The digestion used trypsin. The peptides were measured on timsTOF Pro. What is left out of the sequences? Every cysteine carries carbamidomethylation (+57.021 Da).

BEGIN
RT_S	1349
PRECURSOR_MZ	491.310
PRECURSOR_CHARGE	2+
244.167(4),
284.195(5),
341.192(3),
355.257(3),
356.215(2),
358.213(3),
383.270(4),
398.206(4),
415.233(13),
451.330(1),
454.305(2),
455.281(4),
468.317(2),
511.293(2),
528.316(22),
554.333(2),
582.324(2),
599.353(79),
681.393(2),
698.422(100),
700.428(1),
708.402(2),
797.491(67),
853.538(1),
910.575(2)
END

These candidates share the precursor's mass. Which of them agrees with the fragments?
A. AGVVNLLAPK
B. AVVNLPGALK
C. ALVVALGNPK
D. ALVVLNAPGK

C
Tally of matched b and y ions: 4 for A, 1 for B, 11 for C and 6 for D.

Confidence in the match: 0.99
Interpreted peaks: 244.167 = y2 +PK; 358.213 = y3 +N; 415.233 = y4 +G; 528.316 = y5 +L; 599.353 = y6 +A; 698.422 = y7 +V; 797.491 = y8 +V; 910.575 = y9 +L; 284.195 = b3 +ALV; 383.270 = b4 +V; 454.305 = b5 +A; 398.206 = y4-NH3; 511.293 = y5-NH3; 582.324 = y6-NH3; 681.393 = y7-NH3